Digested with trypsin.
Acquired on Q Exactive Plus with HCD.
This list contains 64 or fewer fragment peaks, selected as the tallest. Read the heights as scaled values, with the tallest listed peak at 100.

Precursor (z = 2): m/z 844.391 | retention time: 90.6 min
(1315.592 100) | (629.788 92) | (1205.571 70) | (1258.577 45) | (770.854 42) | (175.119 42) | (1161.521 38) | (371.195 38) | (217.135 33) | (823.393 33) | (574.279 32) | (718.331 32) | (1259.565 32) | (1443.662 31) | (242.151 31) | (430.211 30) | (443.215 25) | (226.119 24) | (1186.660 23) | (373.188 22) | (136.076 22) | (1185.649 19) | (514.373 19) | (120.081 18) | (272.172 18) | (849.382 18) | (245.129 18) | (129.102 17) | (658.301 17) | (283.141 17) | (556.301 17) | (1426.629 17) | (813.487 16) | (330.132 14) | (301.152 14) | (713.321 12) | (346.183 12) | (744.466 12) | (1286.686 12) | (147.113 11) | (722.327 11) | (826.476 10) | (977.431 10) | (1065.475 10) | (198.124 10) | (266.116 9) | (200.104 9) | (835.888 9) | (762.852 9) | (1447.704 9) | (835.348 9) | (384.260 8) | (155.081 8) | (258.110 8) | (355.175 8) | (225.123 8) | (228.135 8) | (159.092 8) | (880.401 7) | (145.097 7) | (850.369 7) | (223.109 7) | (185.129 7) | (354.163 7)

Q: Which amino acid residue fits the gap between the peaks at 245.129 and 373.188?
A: Peak-to-peak difference 128.059; matches glutamine (Q), residue mass 128.059.

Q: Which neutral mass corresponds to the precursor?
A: From (m/z − 1.00728) × 2 we get 1686.767 Da.

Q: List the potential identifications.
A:
  FPQGPPSQMGSPMGNR (0.99)

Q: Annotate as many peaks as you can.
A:
120.08	immonium F
155.08	int. GP
175.12	y1
198.12	int. PQ-CO
217.14	a2
226.12	int. PQ
245.13	b2
283.14	int. PQG
346.18	y3
355.18	b3-H2O
373.19	b3
430.21	b4
574.28	y5
629.79	y12++
658.30	y13++
713.32	y14-H2O++
718.33	y7
722.33	y14++
770.85	y15++
849.38	y8
977.43	y9
1161.52	y11
1258.58	y12
1315.59	y13
1426.63	y14-NH3
1443.66	y14

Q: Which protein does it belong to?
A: Paraspeckle component 1 (Pspc1, Q8R326), residues 467 to 482.

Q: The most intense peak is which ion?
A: m/z 1315.592 is assigned as y13, that is, the last 13 residues (GPPSQMGSPMGNR), charge 1+.

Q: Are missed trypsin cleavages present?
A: None.